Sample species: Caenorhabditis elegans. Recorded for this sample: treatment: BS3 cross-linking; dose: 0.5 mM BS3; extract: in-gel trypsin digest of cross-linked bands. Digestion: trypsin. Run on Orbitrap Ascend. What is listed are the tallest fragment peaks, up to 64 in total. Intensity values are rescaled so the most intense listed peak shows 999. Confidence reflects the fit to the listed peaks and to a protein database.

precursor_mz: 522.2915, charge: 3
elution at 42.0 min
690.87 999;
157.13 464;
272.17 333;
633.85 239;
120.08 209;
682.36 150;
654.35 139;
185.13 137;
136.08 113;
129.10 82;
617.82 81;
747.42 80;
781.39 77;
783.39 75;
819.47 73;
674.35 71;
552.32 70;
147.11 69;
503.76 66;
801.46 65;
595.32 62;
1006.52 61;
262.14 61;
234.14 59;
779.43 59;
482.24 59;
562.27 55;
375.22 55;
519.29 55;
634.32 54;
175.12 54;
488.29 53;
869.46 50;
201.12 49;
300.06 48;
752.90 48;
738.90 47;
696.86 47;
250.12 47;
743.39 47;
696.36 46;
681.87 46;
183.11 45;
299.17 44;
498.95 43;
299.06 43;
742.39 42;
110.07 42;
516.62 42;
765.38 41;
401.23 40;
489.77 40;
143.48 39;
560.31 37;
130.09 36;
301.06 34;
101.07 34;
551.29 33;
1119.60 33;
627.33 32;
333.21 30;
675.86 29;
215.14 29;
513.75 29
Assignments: y1 147.11; y2 262.14; y3 375.22; y7 819.47; y8^2 488.29; y9^2 552.32; y10^2 633.85; y11^2 690.87; y12^2 747.42; b2 185.13; b3 299.17; y1-H2O 129.10; y1-NH3 130.09; y7-H2O 801.46; y7-H2O^2 401.23; y11-H2O^2 681.87; y11-NH3^2 682.36; y12-NH3^2 738.90; a2 157.13; prec-NH3^3 516.62; internal NYQR 562.27; imm. Q 101.07; imm. H 110.07; imm. Y 136.08
Assignment: ALNYQRPPLHIDK (prob. 0.99)
Chemical formula: C71H113N21O19
Theoretical neutral mass: 1563.8522 Da
Matched intensity: 56%
Bonds covered: 9 of 12
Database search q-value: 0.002
Residues the ladder does not order: P7-H10